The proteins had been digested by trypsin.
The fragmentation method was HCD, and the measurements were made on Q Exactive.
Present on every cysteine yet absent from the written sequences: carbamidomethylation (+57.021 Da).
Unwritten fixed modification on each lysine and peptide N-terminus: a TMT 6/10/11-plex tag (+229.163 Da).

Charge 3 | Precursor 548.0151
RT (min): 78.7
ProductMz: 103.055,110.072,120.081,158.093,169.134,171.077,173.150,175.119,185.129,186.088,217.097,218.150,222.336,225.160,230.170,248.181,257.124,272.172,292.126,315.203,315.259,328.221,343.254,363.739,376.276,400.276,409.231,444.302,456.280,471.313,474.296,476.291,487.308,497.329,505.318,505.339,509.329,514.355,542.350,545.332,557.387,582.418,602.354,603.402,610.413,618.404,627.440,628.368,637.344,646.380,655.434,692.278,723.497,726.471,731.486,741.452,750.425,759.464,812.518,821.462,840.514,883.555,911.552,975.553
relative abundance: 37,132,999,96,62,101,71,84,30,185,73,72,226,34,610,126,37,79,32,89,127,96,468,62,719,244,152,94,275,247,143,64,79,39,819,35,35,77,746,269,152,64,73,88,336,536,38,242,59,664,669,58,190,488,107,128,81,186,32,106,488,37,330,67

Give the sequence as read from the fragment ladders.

The precursor at m/z 548.0151 with charge 3+ has a neutral mass of 1641.023 Da.

y ladder, starting at 19.018 for water plus a proton, read from the C-terminus:
y1 376.276: +357.258 = K(+229.16)
y2 505.318: +129.042 = E
y3 618.404: +113.086 = L/I
y4 731.486: +113.082 = L/I
From: last y ion; to: whole peptide (MH+); difference: 910.54 = residues left unassigned

For the b series, read from the N-terminus and start from a proton (1.007):
b1 343.254: +342.247 = L/I with the terminal +229.16
b2 471.313: +128.059 = Q
b3 542.350: +71.037 = A
b4 655.434: +113.084 = L/I
b5 726.471: +71.037 = A
b6 840.514: +114.043 = N
b7 911.552: +71.038 = A

Match = LQALANALLEK, mass (calc.) = 1641.023 Da. The ladders do not distinguish L from I.

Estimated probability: 99%
What each peak is:
m/z 158.093: int AN-CO
m/z 185.129: int AL
m/z 186.088: int AN
m/z 230.170: intact tag
m/z 257.124: int ANA
m/z 315.259: a_1
m/z 343.254: b_1
m/z 376.276: y_1
m/z 471.313: b_2
m/z 487.308: y_2-H2O
m/z 505.318: y_2
m/z 514.355: a_3
m/z 542.350: b_3
m/z 618.404: y_3
m/z 627.440: a_4
m/z 655.434: b_4
m/z 726.471: b_5
m/z 731.486: y_4
m/z 812.518: a_6
m/z 840.514: b_6
m/z 883.555: a_7
m/z 911.552: b_7